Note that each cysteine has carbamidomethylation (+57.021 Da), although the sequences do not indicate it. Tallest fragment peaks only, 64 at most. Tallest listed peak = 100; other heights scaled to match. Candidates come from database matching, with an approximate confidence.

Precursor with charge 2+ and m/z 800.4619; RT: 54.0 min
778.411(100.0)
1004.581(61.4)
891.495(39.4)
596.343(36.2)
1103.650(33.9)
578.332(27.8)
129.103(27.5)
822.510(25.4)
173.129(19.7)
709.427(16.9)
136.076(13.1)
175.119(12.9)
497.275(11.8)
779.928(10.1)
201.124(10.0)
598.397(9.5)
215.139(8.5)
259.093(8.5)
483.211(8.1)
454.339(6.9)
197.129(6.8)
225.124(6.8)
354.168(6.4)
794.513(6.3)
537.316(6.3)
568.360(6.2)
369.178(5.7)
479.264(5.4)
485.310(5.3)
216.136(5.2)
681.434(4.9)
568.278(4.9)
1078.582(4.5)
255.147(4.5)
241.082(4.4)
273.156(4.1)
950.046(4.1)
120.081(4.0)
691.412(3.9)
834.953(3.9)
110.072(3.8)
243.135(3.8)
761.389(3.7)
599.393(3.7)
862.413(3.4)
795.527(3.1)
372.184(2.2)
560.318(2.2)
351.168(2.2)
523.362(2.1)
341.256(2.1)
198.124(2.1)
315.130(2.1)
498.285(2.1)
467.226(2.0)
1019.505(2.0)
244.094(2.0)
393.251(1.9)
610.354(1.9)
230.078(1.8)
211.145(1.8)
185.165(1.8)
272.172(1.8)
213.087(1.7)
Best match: (pyro)-QLGSKVLLPLTYER
Certainty: 99%
Mods: cyclisation to pyroglutamate on the N-terminus
Precursor error: +3.8 ppm
Bond coverage: 9 of 13
Protein: Signaling lymphocytic activation molecule (SLAMF1, Q13291)
Protein's organism: Homo sapiens
Observed mass: 1598.909 Da
Order not shown by the fragments: Q1-L2, G3-S4, P9-L10, Y12-E13
Explained peaks: 136.076: imm. Y, 175.119: y1, 197.129: a2, 198.124: internal-SK-H2O, 211.145: internal-LP, 215.139: internal-LT, 216.136: internal-SK, 225.124: b2, 255.147: internal-GSK-H2O, 273.156: internal-GSK, 341.256: internal-KVL, 351.168: b4-H2O, 369.178: b4, 454.339: internal-KVLL, 467.226: y3, 479.264: b5-H2O, 497.275: b5, 568.278: y4, 578.332: b6-H2O, 596.343: b6, 681.434: a7, 691.412: b7-H2O, 709.427: b7, 761.389: y6-NH3, 778.411: y6, 794.513: a8, 822.510: b8, 891.495: y7, 1004.581: y8, 1103.650: y9

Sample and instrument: The sample under study is from Homo sapiens. Enzyme used for proteolysis: trypsin. Fragmentation: HCD.